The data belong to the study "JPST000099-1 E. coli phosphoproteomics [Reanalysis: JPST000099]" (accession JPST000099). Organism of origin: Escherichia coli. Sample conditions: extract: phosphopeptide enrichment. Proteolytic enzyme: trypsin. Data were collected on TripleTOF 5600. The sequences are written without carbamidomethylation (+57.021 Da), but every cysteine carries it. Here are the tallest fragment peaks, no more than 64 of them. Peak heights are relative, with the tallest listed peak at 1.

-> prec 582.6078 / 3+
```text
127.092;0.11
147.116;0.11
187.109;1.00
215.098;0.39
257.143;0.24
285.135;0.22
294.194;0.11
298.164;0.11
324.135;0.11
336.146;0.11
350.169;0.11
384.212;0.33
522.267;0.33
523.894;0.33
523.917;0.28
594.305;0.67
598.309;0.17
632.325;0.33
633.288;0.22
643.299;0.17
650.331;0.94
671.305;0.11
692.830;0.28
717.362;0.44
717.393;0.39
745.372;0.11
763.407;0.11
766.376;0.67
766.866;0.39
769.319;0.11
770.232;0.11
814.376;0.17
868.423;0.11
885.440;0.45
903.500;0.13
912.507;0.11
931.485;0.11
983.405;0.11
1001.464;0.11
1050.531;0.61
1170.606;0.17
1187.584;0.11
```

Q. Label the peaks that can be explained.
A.
147.116,y1 +K
522.267,y5
650.331,y6 +Q
763.407,y7 +I
1001.464,y9 +S(+79.97)A
643.299,y11(2+) +HF
692.830,y12(2+) +V
766.376,y13(2+) +F
598.309,b5
745.372,b6 +F
983.405,b8 +S(+79.97)A
633.288,y6-NH3
1050.531,y10-H3PO4
1187.584,y11-H3PO4
594.305,y11-H3PO4(2+)
717.362,y13-H3PO4(2+)
814.376,b7-H3PO4
885.440,b8-H3PO4
187.109,a2
257.143,int HF-CO
285.135,int HF

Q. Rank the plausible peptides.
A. DVFVHFS(+79.97)AIQGNGFK
Conf.: confident, 99%

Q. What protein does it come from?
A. Cold shock-like protein CspC (cspC, P0A9Y8), residues 28 to 42.